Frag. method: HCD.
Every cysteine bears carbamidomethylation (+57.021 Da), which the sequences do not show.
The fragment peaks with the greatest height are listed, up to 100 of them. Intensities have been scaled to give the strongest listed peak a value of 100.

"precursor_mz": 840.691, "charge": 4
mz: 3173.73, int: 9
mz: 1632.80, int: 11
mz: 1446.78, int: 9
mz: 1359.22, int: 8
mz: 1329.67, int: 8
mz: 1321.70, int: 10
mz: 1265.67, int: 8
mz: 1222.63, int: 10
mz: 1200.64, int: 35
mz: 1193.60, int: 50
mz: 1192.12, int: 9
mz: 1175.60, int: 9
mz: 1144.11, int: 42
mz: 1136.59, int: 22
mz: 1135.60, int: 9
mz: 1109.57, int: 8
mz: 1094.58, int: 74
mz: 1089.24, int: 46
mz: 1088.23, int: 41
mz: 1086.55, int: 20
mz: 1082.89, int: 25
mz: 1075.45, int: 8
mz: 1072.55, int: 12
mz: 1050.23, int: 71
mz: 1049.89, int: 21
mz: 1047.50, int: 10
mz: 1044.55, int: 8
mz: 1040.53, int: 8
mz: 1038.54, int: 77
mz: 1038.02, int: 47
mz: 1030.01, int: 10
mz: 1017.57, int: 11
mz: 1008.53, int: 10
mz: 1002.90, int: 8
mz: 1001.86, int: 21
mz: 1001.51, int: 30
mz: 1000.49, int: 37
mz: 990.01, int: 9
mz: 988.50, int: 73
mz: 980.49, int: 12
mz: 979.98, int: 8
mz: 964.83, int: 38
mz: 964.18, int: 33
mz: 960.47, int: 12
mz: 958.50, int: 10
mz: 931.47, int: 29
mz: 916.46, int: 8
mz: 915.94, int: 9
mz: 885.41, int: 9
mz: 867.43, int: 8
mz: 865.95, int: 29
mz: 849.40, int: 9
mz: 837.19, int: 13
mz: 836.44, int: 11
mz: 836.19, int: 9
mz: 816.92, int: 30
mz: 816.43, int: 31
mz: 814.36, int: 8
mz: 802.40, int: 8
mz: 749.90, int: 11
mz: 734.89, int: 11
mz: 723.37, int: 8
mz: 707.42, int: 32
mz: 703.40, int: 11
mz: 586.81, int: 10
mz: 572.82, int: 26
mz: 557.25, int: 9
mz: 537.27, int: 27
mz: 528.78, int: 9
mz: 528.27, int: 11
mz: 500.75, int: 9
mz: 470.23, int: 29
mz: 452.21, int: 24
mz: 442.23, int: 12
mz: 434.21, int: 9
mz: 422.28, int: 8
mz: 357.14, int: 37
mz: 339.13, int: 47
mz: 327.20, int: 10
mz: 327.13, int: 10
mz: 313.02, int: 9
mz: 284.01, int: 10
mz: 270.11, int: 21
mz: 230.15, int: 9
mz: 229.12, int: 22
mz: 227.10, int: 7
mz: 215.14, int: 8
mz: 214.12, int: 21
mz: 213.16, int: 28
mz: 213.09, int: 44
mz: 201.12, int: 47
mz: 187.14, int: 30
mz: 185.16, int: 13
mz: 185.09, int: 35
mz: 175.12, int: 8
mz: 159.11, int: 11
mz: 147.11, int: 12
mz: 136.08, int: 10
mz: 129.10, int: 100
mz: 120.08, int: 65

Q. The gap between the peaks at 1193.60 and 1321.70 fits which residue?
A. The distance between the peaks is 128.10, which fits the residue mass of lysine (K), 128.09.

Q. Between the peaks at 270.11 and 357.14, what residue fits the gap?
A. A gap of 87.03 fits serine (S), residue mass 87.03.

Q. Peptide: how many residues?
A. Residue count: 29.

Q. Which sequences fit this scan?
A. PDGSISSSTKLVLVNMVYFKGQWDREFKK (prob. 0.99)

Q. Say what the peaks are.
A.
| m/z | ion |
|---|---|
| 120.08 | imm(F) |
| 129.10 | y_1-H2O |
| 136.08 | imm(Y) |
| 147.11 | y_1 |
| 185.09 | a_2 |
| 185.16 | internal LV-CO |
| 201.12 | internal SI |
| 213.09 | b_2 |
| 213.16 | internal LV |
| 214.12 | internal VN |
| 230.15 | internal TK |
| 270.11 | b_3 |
| 327.20 | internal LVN |
| 339.13 | b_4-H2O |
| 357.14 | b_4 |
| 422.28 | y_3 |
| 442.23 | a_5 |
| 452.21 | b_5-H2O |
| 470.23 | b_5 |
| 528.27 | b_11-H2O^2 |
| 537.27 | b_11^2 |
| 557.25 | b_6 |
| 586.81 | b_12^2 |
| 707.42 | y_5 |
| 734.89 | y_11^2 |
| 749.90 | b_15^2 |
| 814.36 | b_9-H2O |
| 816.43 | y_12^2 |
| 836.19 | precursor-H2O^4 |
| 836.44 | precursor-NH3^4 |
| 865.95 | y_13^2 |
| 931.47 | y_14^2 |
| 960.47 | b_10 |
| 964.18 | y_24^3 |
| 979.98 | y_15-NH3^2 |
| 980.49 | y_15-NH3^2 iso1 |
| 988.50 | y_15^2 |
| 1001.86 | y_25^3 |
| 1008.53 | y_7 |
| 1038.02 | y_16^2 |
| 1049.89 | y_27^3 |
| 1050.23 | y_27^3 iso1 |
| 1088.23 | y_28^3 |
| 1094.58 | y_17^2 |
| 1135.60 | y_18-NH3^2 |
| 1136.59 | y_8 |
| 1144.11 | y_18^2 |
| 1175.60 | y_9-H2O |
| 1192.12 | y_19-NH3^2 |
| 1193.60 | y_9 |
| 1200.64 | y_19^2 |
| 1321.70 | y_10 |

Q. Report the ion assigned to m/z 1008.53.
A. At m/z 1008.53 the ion is y_7, which denotes the last 7 residues (WDREFKK), charge 1+.

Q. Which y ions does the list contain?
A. y1, y3, y5, y7, y8, y9, y10, y11, y12, y13, y14, y15, y16, y17, y18, y19, y24, y25, y27 and y28.

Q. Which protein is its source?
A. Serpin B13 (SERPINB13, Q9UIV8), residues 165 to 193.

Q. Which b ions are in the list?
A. b2, b3, b4, b5, b6, b10, b11, b12 and b15.